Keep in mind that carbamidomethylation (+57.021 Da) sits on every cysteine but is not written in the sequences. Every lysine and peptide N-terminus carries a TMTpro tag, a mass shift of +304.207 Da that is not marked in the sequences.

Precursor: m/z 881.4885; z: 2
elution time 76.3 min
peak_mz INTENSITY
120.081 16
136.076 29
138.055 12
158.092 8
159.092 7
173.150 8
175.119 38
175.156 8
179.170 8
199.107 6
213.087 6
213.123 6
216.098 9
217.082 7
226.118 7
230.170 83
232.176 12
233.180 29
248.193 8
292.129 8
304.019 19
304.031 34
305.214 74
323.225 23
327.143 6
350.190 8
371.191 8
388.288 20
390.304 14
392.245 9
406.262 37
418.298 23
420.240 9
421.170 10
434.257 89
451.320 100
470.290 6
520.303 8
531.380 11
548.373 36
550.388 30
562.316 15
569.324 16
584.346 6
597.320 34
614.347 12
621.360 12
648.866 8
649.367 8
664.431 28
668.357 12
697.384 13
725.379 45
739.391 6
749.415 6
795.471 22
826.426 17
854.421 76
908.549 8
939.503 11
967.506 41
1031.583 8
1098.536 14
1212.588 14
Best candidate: EYQELMNVK - 0.99
Modified residues: only the fixed ones
Chemical formula: C66[13C]14H130N14[15N]4O23S
Precursor mass error: -0.2 ppm
Bonds covered: 8 of 8
Measured neutral mass: 1760.962 Da
Stretches of unproven order: none
Peak labels: 451.320 (y1+), 550.388 (y2+), 664.431 (y3+), 795.471 (y4+), 908.549 (y5+), 434.257 (b1+), 597.320 (b2+), 725.379 (b3+), 854.421 (b4+), 967.506 (b5+), 1098.536 (b6+), 1212.588 (b7+), 406.262 (a1+), 569.324 (a2+), 697.384 (a3+), 826.426 (a4+), 292.129 (int(YQ)), 371.191 (int(QEL)), 421.170 (int(YQE)), 136.076 (immonium Y), 305.214 (tag ion)

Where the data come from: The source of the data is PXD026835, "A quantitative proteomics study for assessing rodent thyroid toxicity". Sample organism: Rattus norvegicus. Experimental condition: strain: Wistar (RjHan:WI), male; material: liver; fraction: 2. The digestion used trypsin. Peptides were fragmented with HCD and the spectra were recorded on Q Exactive HF.